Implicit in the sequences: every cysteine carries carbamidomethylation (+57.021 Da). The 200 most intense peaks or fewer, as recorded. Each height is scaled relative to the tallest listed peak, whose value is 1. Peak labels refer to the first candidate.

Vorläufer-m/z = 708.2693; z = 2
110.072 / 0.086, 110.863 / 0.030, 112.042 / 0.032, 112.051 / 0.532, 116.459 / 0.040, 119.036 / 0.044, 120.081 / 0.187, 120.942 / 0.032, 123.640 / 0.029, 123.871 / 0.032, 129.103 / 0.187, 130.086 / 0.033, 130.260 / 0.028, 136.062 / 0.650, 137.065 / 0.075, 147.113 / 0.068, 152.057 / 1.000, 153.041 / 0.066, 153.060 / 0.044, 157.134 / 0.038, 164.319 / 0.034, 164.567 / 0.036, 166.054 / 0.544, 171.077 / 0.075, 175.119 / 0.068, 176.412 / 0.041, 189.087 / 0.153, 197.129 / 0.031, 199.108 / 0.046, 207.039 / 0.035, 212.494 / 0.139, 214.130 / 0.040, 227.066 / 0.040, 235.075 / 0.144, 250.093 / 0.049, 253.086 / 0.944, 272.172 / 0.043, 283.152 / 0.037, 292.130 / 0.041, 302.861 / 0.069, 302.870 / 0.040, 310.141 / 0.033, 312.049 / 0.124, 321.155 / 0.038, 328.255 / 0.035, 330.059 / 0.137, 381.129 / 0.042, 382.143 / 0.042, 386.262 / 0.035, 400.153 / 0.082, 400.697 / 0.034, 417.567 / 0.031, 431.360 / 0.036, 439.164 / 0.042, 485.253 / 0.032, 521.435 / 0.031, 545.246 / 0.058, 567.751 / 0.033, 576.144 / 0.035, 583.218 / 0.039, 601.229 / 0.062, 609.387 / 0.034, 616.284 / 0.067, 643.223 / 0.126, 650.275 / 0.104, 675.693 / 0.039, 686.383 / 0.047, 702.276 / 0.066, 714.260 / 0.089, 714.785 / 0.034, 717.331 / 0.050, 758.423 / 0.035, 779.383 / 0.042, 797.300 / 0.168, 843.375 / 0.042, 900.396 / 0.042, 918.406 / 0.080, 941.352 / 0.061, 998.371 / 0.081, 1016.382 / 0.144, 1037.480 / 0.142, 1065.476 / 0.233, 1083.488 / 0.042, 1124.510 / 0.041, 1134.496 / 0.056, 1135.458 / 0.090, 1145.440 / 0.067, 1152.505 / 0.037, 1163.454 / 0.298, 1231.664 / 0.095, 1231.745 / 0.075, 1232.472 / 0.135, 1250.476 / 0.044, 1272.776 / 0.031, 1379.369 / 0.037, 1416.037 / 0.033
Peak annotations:
y_1 +M(ox): 166.05
y_2 +S: 253.09
y_3 +F: 400.15
y_6 +GSG: 601.23
y_7 +T: 702.28
b_2 +RG: 214.13
b_3 +S(ph): 381.13
b_5 +FD: 643.22
b_6 +A: 714.26
b_10: 1016.38
b_11 +F: 1163.45
b_12 +S: 1250.48
y_2-CH4SO: 189.09
y_2-H2O: 235.08
y_3-H2O: 382.14
y_4-H2O: 439.16
y_6-H2O: 583.22
b_3-H3PO4: 283.15
b_5-H3PO4: 545.25
b_6-H3PO4: 616.28
b_7-H3PO4: 717.33
b_7-H2O: 797.30
b_9-H2O: 941.35
b_10-H3PO4: 918.41
b_10-H2O: 998.37
b_11-H3PO4: 1065.48
b_11-H2O: 1145.44
b_12-H3PO4: 1152.51
b_12-H2O: 1232.47
a_11: 1135.46
int SGF: 292.13
Imm-F: 120.08
Ranked matches: {"RGS(ph)FDATGSGFSM(ox)": "99%"}
Modifications: phosphorylation on S3 and oxidation on M13
Chemical formula: C55H83N16O24PS
Monoisotopic mass: 1414.5224 Da
Backbone bonds with an ion: 8 of 12
Protein: Plectin (PLEC, Q15149)
Protein positions: 4640-4652
Termini: one end was not made by the enzyme
Order not shown by the fragments: R1-G2, F4-D5, G8-G10

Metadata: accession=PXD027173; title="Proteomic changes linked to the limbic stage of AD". Sample species: Homo sapiens. The sample: material: brain tissue, entorhinal cortex; clinical group: Alzheimer's disease (Braak stage III-IV); extract: Fe(III)-IMAC phosphopeptide enrichment. Enzyme: trypsin. Instrument used: Q Exactive HF. Fragmentation used: HCD.